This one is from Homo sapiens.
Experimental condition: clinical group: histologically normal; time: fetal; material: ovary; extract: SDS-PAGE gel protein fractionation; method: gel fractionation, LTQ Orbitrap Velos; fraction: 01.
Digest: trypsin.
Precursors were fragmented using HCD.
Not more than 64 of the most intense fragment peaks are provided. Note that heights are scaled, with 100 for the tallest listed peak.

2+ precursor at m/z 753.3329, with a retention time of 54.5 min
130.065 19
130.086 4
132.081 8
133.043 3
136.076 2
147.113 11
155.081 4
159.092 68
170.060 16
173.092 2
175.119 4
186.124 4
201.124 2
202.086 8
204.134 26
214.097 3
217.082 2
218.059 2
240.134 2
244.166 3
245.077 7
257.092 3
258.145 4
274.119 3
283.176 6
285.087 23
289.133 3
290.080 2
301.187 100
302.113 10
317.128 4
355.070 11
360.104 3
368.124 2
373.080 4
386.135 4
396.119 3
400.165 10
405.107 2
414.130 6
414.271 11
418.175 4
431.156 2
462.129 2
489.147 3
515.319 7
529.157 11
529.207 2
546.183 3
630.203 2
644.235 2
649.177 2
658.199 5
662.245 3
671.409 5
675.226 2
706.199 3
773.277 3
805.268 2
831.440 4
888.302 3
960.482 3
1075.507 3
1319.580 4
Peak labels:
147.113,y1 +K
204.134,y2 +G
301.187,y3 +P
414.271,y4 +L
515.319,y5 +T
671.409,y7 +GV
831.440,y8 +C[Carbamidomethyl]
960.482,y9 +E
1075.507,y10 +D
1319.580,y12 +DE
302.113,b2 +WD
431.156,b3 +E
546.183,b4 +D
675.226,b5 +E
130.086,y1-NH3
186.124,y2-H2O
283.176,y3-H2O
274.119,a2
155.081,internal PG
201.124,internal VT
217.082,internal DE-CO
218.059,internal C[Carbamidomethyl]G
240.134,internal GVT-H2O
245.077,internal DE
258.145,internal GVT
290.080,internal EC[Carbamidomethyl]
317.128,internal C[Carbamidomethyl]GV
360.104,internal DED
405.107,internal DEC[Carbamidomethyl]
418.175,internal C[Carbamidomethyl]GVT
462.129,internal DEC[Carbamidomethyl]G
489.147,internal DEDE
133.043,imm. C(cam)
159.092,imm. W
Shortlist: {"WDEDEC[Carbamidomethyl]GVTLPGK": 0.99}
Elemental formula: C64H96N16O24S
Theoretical neutral mass: 1504.6504 Da
Precursor mass error: +0.6 ppm
Explained intensity: 65%
Bond coverage: 11 of 12
Organism: Homo sapiens
Measured neutral mass: 1504.651 Da
Order not fixed by the main ion series: G7-V8